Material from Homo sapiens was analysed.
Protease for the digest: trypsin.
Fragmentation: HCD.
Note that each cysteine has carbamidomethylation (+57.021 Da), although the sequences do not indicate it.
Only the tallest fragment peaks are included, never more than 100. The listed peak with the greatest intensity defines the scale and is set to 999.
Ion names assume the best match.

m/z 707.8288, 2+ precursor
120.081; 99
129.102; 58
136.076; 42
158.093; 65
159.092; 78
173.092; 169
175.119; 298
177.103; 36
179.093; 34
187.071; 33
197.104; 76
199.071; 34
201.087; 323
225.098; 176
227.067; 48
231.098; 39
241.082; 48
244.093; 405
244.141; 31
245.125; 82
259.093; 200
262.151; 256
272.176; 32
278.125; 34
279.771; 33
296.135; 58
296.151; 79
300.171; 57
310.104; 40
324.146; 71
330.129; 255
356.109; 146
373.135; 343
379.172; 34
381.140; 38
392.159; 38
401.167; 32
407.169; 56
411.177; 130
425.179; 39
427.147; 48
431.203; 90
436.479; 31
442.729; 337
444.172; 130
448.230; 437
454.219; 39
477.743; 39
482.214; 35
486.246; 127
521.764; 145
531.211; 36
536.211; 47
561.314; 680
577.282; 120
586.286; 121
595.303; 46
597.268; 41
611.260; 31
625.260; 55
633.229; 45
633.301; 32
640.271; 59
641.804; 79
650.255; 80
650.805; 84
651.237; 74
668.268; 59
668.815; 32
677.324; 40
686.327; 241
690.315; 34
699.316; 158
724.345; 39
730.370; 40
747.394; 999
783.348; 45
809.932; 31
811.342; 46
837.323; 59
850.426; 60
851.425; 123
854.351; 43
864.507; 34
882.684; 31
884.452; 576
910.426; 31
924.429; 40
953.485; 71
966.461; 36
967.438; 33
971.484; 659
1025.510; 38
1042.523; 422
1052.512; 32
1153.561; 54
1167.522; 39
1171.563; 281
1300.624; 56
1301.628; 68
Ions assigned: 175.12 (y1) | 262.15 (y2) | 448.23 (y3) | 561.31 (y4) | 747.39 (y5) | 884.45 (y6) | 442.73 (y6^2+) | 971.48 (y7) | 486.25 (y7^2+) | 1042.52 (y8) | 521.76 (y8^2+) | 1171.56 (y9) | 586.29 (y9^2+) | 650.81 (y10^2+) | 244.09 (b2) | 373.14 (b3) | 444.17 (b4) | 668.27 (b6) | 854.35 (b7) | 158.09 (y1-NH3) | 244.14 (y2-H2O) | 245.13 (y2-NH3) | 431.20 (y3-NH3) | 730.37 (y5-NH3) | 1153.56 (y9-H2O) | 577.28 (y9-H2O^2+) | 641.80 (y10-H2O^2+) | 650.26 (b6-H2O) | 640.27 (a6) | 699.32 (prec-NH3^2+) | 173.09 (int(EA-CO)) | 197.10 (int(SH-CO)) | 201.09 (int(EA)) | 225.10 (int(SH)) | 231.10 (int(EE-CO)) | 241.08 (int(EE-H2O)) | 259.09 (int(EE)) | 272.18 (int(WL-CO)) | 278.13 (int(ASH-H2O)) | 296.14 (int(ASH)) | 296.15 (int(HW-CO)) | 300.17 (int(WL)) | 324.15 (int(HW)) | 330.13 (int(EEA)) | 411.18 (int(SHW)) | 425.18 (int(EASH)) | 482.21 (int(ASHW)) | 159.09 (immonium W)
Potential peptides:
1) (carb)-AEEASHWLWSR, 99%
Mods: carbamylation on the N-terminus
Elemental formula: C63H87N19O19
Mass error: +0.3 ppm
Backbone bonds with an ion: 10 of 10
Neutral mass: 1413.643 Da